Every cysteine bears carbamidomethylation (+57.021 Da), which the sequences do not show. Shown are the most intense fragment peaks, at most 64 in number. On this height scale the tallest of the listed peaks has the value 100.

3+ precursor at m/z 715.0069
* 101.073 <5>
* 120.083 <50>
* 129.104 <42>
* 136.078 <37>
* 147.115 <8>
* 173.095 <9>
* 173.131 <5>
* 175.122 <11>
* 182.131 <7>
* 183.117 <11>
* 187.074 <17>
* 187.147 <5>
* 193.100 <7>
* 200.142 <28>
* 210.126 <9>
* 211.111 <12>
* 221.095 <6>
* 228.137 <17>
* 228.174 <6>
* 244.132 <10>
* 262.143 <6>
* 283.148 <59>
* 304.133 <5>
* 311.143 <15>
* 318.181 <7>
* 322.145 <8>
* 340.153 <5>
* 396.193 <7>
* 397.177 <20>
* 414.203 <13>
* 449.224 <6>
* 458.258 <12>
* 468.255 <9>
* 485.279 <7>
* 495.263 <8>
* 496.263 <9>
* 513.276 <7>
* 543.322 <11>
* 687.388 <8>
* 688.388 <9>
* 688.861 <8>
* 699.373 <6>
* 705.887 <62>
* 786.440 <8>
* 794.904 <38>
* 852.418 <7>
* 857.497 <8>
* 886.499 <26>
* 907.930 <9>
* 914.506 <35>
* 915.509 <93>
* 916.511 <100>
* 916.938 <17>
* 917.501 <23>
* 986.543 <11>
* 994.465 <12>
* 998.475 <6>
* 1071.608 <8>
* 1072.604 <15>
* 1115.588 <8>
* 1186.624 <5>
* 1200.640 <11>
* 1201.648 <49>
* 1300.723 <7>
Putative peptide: FYEDPDTGIKYDHLMNGK
Assignment confidence: high, 99%
PTMs: none | Calculated monoisotopic mass: 2141.9728 Da | Mass error: +12.2 ppm | Bonds covered: 9 of 17 | From protein: FAD:protein FMN transferase (RAK27_12655, A0AAW9K188) | Residues the ladder does not order: P5-D6, T7-D12, H13-L14, N16-G17
Peak identities:
120.083 immonium F
129.104 y1-H2O
136.078 immonium Y
147.115 y1
283.148 a2
311.143 b2
318.181 y3
449.224 y4
688.861 y12^2+
699.373 y6
794.904 y14^2+
852.418 y15^2+
907.930 y16-H2O^2+
916.938 y16^2+
998.475 y17^2+
1200.640 y10-H2O
Probable second peptide in the scan: TAAAEEAVQEAAIR/2 at m/z 715.38, with b2 173.095, y1 175.122, b3 244.132, y6 687.388, y8 857.497, y9 986.543, y10 1115.588, y11 1186.624

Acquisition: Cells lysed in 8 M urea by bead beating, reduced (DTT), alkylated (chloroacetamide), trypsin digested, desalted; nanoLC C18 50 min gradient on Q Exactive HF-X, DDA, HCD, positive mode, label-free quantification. Sample conditions: material: bacterial cells; medium: meat simulation medium; time: exponential growth phase. Proteins were digested with trypsin. MS instrument: Q Exactive HF-X | fragmentation: HCD.